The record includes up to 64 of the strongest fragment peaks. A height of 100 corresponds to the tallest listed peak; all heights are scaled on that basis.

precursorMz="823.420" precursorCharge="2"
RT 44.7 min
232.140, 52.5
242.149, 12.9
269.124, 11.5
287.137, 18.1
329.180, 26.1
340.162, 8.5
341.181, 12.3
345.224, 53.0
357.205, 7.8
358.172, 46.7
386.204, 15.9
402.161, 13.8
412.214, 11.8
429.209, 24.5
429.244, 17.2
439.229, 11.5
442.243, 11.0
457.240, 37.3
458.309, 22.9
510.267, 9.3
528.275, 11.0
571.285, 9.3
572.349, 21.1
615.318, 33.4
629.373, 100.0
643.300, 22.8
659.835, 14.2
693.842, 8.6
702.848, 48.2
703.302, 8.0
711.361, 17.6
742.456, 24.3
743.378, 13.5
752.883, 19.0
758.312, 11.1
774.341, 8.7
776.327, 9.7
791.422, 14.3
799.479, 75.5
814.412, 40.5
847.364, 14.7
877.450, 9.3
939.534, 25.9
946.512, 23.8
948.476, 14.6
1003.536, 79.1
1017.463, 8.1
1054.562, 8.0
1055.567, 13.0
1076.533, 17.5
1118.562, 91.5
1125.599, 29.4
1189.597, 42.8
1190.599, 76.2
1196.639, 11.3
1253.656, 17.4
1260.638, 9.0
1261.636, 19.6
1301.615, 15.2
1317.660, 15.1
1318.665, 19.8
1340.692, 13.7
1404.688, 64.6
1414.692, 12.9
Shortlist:
- AAVSGAADGM[Oxidation]GLGNILGR - high
Modified residues: oxidation on M10; Calculated monoisotopic mass: 1644.8254 Da; Cleavages seen: 14 of 17; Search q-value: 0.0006; Observed mass: 1644.825 Da
Peak assignments:
232.140,y2
345.224,y3
458.309,y4
572.349,y5
629.373,y6
742.456,y7
799.479,y8
946.512,y9
1003.536,y10
1118.562,y11
1189.597,y12
1260.638,y13
1317.660,y14
1404.688,y15
702.848,y15++
242.149,b3
329.180,b4
386.204,b5
457.240,b6
528.275,b7
643.300,b8
847.364,b10
1017.463,b12
1301.615,b15
1414.692,b16
939.534,y10-CH4SO
1054.562,y11-CH4SO
1125.599,y12-CH4SO
1196.639,y13-CH4SO
1253.656,y14-CH4SO
1340.692,y15-CH4SO
693.842,y15-H2O++
743.378,y16-H2O++
439.229,b6-H2O
510.267,b7-H2O
429.244,a6
791.422,prec-CH4SO++
814.412,prec-H2O++
287.137,int. SGAA
1318.665,y14 M+1

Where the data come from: The specimen is from Arabidopsis thaliana. Sample details: extract: IgG bead affinity purification, in-gel tryptic digest. Proteolysis: trypsin. Instrument used: maXis.